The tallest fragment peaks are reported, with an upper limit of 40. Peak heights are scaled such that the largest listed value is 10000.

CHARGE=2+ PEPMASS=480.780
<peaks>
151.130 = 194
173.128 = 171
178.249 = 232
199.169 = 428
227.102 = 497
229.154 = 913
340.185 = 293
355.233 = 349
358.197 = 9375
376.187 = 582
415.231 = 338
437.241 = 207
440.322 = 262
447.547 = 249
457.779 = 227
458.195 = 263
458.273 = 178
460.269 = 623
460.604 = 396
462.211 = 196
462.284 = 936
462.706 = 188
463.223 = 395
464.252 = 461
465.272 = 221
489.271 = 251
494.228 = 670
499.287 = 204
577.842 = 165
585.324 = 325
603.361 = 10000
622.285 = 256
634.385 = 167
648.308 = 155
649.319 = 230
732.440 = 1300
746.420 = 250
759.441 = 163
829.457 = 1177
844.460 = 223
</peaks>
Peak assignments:
| m/z | ion |
|---|---|
| 358.197 | y3 |
| 603.361 | b6 |
| 829.457 | b8 |
| 415.231 | b8^2 |
| 340.185 | y3-H2O |
| 227.102 | int. PE |
Candidate: HPALAIPEL
Certainty: highly likely
PTMs: none; Molecular formula: C45H73N11O12; Bond coverage: 2 of 8; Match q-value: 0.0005; Source protein: Glycogen phosphorylase, liver form (PYGL, P06737); Protein positions: 342-350; Taxon: Homo sapiens

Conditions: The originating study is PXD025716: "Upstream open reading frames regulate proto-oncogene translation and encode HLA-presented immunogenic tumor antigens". The biological source of the sample is Homo sapiens. The sample: material: CD34-enriched hematopoietic progenitor cells from mobilized blood; clinical group: benign (no hematological malignancy); extract: HLA class I peptides (W6/32 immunoaffinity); method: nano-LC-MS/MS, Orbitrap Fusion Lumos, CID, positive. The peptides were measured without protease digestion. Fragmentation mode: CID.